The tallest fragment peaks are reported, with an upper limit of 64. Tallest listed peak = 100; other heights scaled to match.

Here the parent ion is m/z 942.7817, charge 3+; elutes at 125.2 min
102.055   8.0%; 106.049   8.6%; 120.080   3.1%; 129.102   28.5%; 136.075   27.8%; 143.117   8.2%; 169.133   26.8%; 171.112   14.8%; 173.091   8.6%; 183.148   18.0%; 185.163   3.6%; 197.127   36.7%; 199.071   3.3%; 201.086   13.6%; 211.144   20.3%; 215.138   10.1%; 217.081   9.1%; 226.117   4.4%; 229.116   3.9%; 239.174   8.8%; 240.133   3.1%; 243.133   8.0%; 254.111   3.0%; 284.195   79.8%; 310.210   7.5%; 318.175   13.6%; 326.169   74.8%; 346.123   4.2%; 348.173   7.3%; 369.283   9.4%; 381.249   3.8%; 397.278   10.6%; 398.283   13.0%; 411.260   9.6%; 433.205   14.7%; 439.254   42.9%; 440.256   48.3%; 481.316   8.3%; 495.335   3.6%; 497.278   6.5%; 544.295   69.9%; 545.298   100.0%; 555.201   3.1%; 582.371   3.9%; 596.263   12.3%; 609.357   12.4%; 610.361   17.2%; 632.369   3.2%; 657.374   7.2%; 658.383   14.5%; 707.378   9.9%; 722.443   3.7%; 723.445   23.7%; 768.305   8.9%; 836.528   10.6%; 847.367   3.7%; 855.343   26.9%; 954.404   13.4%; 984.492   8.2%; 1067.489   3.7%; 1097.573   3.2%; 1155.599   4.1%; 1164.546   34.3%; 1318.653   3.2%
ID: EAAEGDLKGILGYSEEPLVSGDYN(+0.98)GNK, probability 90%
Monoisotopic mass: 2825.3243 Da
Error: -0.4 ppm
Share of listed intensity explained: 22%
Bonds covered: 11 of 26
Source protein: Glyceraldehyde-3-phosphate dehydrogenase 1 (gapA, P09124)
Position in protein: 263-289
Measured neutral mass: 2825.323 Da
Stretches of unproven order: E1-A2, A3-I10, G12-E16, G21-D22, G25-K27
Matched peaks: 318.175 = y3, 433.205 = y4, 596.263 = y5, 768.305 = y7, 855.343 = y8, 954.404 = y9, 1067.489 = y10, 1164.546 = y11, 201.086 = b2, 984.492 = b10, 1097.573 = b11, 129.102 = y1-H2O, 254.111 = b3-H2O, 555.201 = b6-H2O, 102.055 = a1, 173.091 = a2, 136.075 = imm. Y

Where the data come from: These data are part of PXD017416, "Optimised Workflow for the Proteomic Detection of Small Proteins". The sample was prepared from Bacillus subtilis subsp. subtilis str. 168. Sample conditions: strain: 168 trp+; material: cells (intracellular proteins); extract: Lys-C digest; method: Q Exactive, HCD. Peptides were fragmented with HCD.